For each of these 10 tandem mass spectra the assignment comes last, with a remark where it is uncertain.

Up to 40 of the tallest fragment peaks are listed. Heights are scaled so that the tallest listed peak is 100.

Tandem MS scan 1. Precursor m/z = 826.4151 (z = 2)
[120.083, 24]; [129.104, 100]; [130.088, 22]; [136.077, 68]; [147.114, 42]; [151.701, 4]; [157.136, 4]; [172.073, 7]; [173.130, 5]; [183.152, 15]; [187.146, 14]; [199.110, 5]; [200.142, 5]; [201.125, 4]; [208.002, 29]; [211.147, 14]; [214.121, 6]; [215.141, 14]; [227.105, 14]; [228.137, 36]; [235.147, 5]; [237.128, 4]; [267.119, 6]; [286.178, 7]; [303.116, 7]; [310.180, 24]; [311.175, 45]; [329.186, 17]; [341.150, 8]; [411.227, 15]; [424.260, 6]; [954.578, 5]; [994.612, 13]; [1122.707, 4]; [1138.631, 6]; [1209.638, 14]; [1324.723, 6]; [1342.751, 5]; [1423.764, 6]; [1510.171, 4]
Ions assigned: -
Hits: no peptide assigned

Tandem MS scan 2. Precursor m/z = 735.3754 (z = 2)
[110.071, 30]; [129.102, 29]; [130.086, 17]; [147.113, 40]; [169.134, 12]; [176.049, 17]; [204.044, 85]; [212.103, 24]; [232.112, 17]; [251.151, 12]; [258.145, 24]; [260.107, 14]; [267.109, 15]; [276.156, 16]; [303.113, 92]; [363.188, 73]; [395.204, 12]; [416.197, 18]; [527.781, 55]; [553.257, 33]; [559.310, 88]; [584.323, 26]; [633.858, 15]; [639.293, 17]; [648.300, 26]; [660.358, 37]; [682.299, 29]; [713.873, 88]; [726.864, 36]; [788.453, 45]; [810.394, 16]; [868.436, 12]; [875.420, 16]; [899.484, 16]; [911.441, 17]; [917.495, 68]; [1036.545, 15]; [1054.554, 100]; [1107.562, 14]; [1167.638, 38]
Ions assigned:
- y1 +K, 147.113
- y2 +E, 276.156
- y3 +S, 363.188
- y5 +PV, 559.310
- y6 +T, 660.358
- y7 +K, 788.453
- y8 +E, 917.495
- y9 +H, 1054.554
- y9^2+, 527.781
- y10 +L, 1167.638
- y10^2+, 584.323
- y11^2+ +V, 633.858
- y1-H2O, 129.102
- y1-NH3, 130.086
- y2-H2O, 258.145
- y8-H2O, 899.484
- y9-H2O, 1036.545
- internal-LH, 251.151
- internal-HE, 267.109
- internal-HEK, 395.204
- imm H, 110.071
Hits:
1. (ac)-C(cam)VLHEKTPVSEK as its M+1 isotope, probable
Modifications: acetylation on the N-terminus and carbamidomethylation on C1
Matched intensity: 57%

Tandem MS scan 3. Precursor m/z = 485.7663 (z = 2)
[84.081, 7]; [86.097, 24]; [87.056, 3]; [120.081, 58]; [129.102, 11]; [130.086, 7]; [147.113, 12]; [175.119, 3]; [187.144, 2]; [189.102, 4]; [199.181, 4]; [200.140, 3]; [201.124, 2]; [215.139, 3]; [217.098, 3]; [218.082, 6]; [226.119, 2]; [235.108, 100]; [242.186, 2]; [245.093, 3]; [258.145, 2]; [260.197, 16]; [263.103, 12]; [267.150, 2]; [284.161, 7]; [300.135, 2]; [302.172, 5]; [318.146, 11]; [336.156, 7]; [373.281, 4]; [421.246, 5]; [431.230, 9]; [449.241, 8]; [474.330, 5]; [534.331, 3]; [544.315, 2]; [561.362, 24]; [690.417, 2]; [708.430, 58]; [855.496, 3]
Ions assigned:
- y1 +K, 147.113
- y2 +I, 260.197
- y3 +I, 373.281
- y4 +T, 474.330
- y5 +S, 561.362
- y6 +F, 708.430
- y7 +F, 855.496
- b2 +N(deam)F, 263.103
- y1-H2O, 129.102
- y1-NH3, 130.086
- y2-H2O, 242.186
- y6-H2O, 690.417
- b2-H2O, 245.093
- a2, 235.108
- internal-TI-CO, 187.144
- internal-TI, 215.139
- internal-STI-H2O, 284.161
- internal-STI, 302.172
- internal-FST-H2O, 318.146
- internal-FST, 336.156
- internal-FSTI, 449.241
- imm K-NH3, 84.081
- imm L/I, 86.097
- imm F, 120.081
Hits:
1. N(deam)FFSTIIK, confident
Modifications: deamidation on N1
Matched intensity: 87%

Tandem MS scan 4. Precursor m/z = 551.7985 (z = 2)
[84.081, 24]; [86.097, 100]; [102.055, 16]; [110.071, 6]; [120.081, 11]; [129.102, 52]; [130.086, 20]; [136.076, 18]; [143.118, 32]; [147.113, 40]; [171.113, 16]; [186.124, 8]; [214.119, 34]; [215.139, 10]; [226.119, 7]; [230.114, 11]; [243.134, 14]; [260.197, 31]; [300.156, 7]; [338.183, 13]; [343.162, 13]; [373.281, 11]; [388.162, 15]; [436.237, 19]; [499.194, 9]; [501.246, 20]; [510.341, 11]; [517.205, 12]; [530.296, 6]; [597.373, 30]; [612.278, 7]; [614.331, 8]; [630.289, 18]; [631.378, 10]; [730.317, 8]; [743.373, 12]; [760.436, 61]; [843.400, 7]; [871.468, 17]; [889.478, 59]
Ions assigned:
- y1 +K, 147.113
- y2 +I, 260.197
- y3 +I, 373.281
- y4 +H, 510.341
- y5 +S, 597.373
- y6 +Y, 760.436
- y7 +E, 889.478
- y1-H2O, 129.102
- y1-NH3, 130.086
- y7-H2O, 871.468
- y7-H2O^2+, 436.237
- internal-LE-CO, 215.139
- internal-LE, 243.134
- internal-SHI, 338.183
- internal-YSH, 388.162
- internal-YSHI, 501.246
- internal-EYSH, 517.205
- imm K-NH3, 84.081
- imm L/I, 86.097
- imm E, 102.055
- imm H, 110.071
- imm Y, 136.076
Hits:
1. (ac)-GLEYSHIIK as its M+1 isotope, probable
Modifications: acetylation on the N-terminus
Matched intensity: 73%

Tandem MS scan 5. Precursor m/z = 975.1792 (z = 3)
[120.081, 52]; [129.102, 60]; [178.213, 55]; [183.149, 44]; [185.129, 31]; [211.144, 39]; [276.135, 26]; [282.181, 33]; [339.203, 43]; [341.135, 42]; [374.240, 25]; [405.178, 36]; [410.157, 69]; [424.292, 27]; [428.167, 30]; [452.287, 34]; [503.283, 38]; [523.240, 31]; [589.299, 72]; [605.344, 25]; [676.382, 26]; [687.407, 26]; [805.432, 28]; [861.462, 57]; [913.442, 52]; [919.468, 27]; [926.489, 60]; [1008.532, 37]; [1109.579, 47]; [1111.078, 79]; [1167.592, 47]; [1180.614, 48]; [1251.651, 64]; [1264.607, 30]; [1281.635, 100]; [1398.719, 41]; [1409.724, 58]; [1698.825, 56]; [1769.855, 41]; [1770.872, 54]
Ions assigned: -
Hits: no confident match

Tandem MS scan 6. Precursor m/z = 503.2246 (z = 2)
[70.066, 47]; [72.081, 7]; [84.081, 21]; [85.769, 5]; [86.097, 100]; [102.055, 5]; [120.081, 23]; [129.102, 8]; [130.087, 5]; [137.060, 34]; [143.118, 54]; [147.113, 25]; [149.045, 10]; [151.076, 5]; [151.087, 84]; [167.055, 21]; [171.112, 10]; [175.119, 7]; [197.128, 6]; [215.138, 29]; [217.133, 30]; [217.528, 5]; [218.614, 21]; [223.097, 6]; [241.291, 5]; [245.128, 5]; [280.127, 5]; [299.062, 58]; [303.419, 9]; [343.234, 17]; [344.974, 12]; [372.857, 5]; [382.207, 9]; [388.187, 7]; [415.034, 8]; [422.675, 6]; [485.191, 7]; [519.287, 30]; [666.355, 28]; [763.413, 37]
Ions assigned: -
Hits: unknown

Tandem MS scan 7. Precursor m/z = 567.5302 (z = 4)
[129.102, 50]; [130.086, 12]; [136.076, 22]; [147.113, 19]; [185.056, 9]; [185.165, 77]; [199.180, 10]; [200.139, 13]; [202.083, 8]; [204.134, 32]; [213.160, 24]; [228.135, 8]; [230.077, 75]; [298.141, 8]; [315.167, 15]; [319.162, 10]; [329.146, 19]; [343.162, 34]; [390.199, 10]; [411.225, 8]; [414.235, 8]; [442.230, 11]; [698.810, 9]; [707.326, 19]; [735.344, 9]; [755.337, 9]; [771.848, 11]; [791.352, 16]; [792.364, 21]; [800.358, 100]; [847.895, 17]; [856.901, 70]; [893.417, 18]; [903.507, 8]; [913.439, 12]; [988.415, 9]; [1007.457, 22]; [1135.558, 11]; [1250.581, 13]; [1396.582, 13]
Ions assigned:
- y1 +K, 147.113
- y2 +G, 204.134
- y3 +D, 319.162
- y4 +A, 390.199
- y7 +GC(cam)K, 735.344
- y8 +G, 792.364
- y9 +T, 893.417
- y10 +N, 1007.457
- y11 +K, 1135.558
- y12 +D, 1250.581
- y13^2+ +Y, 707.326
- y14^2+ +E, 771.848
- y15^2+ +G, 800.358
- y16^2+ +I, 856.901
- y17^2+ +I, 913.439
- b2 +IV, 213.160
- b4 +DN, 442.230
- y1-H2O, 129.102
- y1-NH3, 130.086
- y13-NH3^2+, 698.810
- y15-H2O^2+, 791.352
- y16-H2O^2+, 847.895
- a2, 185.165
- a4, 414.235
- internal-KA, 200.139
- internal-DN-CO, 202.083
- internal-NI, 228.135
- internal-DN, 230.077
- internal-KAD, 315.167
- internal-VDN, 329.146
- internal-DNI, 343.162
- imm Y, 136.076
Hits:
1. IVDNIIGEYDKNTGGC(cam)KADGK, confident
Modifications: carbamidomethylation on C16
Matched intensity: 92%

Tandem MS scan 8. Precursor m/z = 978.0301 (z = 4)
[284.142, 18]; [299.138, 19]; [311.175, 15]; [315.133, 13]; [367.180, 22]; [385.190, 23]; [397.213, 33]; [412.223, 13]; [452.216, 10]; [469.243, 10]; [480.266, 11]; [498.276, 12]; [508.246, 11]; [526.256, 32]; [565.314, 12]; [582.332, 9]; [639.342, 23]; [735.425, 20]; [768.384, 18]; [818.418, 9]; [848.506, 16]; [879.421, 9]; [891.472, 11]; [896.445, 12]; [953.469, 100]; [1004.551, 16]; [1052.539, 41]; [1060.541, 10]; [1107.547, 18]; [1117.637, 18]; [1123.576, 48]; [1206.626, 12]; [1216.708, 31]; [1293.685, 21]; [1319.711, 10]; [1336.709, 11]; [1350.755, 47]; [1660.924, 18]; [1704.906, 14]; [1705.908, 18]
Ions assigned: -
Hits: none found

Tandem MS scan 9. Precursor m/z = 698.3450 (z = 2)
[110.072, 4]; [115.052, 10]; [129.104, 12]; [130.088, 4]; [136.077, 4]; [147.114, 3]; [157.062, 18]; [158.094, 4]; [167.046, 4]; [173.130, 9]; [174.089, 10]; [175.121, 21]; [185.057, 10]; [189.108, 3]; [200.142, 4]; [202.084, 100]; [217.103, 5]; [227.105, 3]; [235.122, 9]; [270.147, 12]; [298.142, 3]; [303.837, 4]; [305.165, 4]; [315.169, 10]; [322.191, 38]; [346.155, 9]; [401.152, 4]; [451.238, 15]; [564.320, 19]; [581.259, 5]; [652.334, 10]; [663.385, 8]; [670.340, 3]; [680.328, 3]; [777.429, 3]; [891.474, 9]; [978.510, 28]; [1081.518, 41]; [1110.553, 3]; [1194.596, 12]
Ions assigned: -
Hits: not identified

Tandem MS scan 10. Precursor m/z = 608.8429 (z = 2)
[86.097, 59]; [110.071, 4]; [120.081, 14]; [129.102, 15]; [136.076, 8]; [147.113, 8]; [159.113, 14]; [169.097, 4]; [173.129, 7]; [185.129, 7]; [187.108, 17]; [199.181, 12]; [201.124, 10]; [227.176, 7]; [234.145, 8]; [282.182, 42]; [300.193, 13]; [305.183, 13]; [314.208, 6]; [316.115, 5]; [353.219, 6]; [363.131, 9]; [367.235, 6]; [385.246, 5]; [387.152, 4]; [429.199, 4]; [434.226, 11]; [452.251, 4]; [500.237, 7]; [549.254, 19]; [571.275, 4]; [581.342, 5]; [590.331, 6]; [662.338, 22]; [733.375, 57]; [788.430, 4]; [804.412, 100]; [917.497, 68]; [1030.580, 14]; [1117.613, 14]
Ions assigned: -
Hits: no confident match

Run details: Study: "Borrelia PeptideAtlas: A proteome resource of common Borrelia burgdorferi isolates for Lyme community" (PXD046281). In terms of species, the sample is from Borreliella burgdorferi. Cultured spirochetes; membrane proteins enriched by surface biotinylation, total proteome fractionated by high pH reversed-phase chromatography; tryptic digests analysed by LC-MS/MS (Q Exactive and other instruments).